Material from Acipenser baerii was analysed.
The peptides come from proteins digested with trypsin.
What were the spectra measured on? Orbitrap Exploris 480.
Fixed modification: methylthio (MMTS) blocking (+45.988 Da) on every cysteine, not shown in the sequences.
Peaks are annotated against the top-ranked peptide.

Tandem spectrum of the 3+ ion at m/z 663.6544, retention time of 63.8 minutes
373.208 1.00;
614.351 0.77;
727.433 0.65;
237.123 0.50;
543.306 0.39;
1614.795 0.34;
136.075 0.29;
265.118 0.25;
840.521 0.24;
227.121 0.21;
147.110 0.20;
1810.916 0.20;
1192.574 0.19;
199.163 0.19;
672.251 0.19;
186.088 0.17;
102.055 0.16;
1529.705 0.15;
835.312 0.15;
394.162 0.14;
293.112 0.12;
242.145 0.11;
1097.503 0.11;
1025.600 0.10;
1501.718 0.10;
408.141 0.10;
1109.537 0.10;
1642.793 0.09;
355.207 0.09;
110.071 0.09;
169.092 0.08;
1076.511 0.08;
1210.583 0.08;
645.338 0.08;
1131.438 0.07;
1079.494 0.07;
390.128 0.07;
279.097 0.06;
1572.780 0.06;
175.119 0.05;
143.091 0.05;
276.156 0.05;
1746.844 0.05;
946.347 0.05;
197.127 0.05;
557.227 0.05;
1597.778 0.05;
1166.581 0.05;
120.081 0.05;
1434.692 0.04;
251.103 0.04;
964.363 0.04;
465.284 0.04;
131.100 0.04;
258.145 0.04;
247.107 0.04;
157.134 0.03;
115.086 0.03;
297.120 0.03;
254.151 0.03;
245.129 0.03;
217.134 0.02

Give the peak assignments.
147.110 [y1] | 276.156 [y2] | 373.208 [y3] | 543.306 [y5] | 614.351 [y6] | 727.433 [y7] | 840.521 [y8] | 1025.600 [y10] | 265.118 [b2] | 394.162 [b3] | 557.227 [b4] | 672.251 [b5] | 835.312 [b6] | 964.363 [b7] | 258.145 [y2-H2O] | 247.107 [b2-H2O] | 946.347 [b7-H2O] | 1131.438 [b9-H2O] | 237.123 [a2] | 186.088 [int. GQ] | 251.103 [int. YD-CO] | 279.097 [int. YD] | 293.112 [int. YE] | 390.128 [int. EYD-H2O] | 408.141 [int. EYD] | 102.055 [immonium E] | 136.075 [immonium Y]

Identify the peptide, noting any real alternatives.
TYEYDYEGQLLAGLPEK
Confidence: 0.99